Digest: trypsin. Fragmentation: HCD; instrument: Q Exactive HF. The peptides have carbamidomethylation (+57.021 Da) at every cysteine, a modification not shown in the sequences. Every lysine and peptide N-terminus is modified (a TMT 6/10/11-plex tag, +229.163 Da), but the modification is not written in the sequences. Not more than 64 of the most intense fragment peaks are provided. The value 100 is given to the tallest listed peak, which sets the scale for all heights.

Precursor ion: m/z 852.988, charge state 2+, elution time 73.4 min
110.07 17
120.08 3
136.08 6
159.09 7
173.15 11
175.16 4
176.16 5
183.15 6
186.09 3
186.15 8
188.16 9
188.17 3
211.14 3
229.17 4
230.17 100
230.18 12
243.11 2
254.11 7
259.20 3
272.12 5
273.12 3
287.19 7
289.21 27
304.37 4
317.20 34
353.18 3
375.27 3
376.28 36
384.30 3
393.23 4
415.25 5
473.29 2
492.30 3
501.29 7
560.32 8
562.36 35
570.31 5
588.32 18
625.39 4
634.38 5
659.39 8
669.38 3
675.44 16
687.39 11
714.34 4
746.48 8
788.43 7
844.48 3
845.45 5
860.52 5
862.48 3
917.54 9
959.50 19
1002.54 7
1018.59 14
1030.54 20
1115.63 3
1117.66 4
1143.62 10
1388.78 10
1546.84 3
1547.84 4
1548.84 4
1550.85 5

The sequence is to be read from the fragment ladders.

A precursor at m/z 852.988 with charge 2+ means a neutral mass of 1703.961 Da.

y ladder as read from the C-terminus, with water plus a proton (19.018) as the base:
y1 376.28: +357.26 = K(+229.16)
y2 562.36: +186.08 = W
y3 675.44: +113.08 = L/I
y4 746.48: +71.04 = A
y5 860.52: +114.04 = N
y6 917.54: +57.02 = G
y7 1018.59: +101.05 = T
y8 1117.66: +99.07 = V
y(n) 1388.78: +271.12 = perhaps D + R (order unknown)
Beyond the last y ion, up to the whole peptide (MH+): 316.19 = S with the terminal +229.16

b series from the N-terminal end, starting value H+ (1.007):
b1 317.20: +316.19 = S with the terminal +229.16
b3 501.29: +184.09 = perhaps P + S (order unknown)
b4 588.32: +87.03 = S
b5 687.39: +99.07 = V
b6 788.43: +101.04 = T
b7 845.45: +57.02 = G
b8 959.50: +114.05 = N
b9 1030.54: +71.04 = A
b10 1143.62: +113.08 = L/I
The last b ion falls 543.34 short of MH+ minus water, which corresponds to perhaps K(+229.16) + W (order unknown)

Together the steps give S[184.09 Da]SVTGNALWK, with each open stretch written as its mass. Each L may be isoleucine.

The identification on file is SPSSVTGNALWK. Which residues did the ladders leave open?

PS weighs 184.085, for the gap of 184.09.
Calculated mass 1703.961 Da; observed 1703.961 Da.

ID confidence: 0.99
Fragment matches: 159.09: W immonium, 186.09: int NA, 230.17: whole tag, 243.11: int GNA, 254.11: int PSS-18, 272.12: int PSS, 273.12: int TGN, 289.21: a1, 317.20: b1, 376.28: y1, 473.29: a3, 501.29: b3, 560.32: a4, 562.36: y2, 570.31: b4-18, 588.32: b4, 659.39: a5, 669.38: b5-18, 675.44: y3, 687.39: b5, 746.48: y4, 788.43: b6, 844.48: p-17^2, 845.45: b7, 860.52: y5, 917.54: y6, 959.50: b8, 1002.54: a9, 1018.59: y7, 1030.54: b9, 1115.63: a10, 1117.66: y8, 1143.62: b10, 1388.78: y11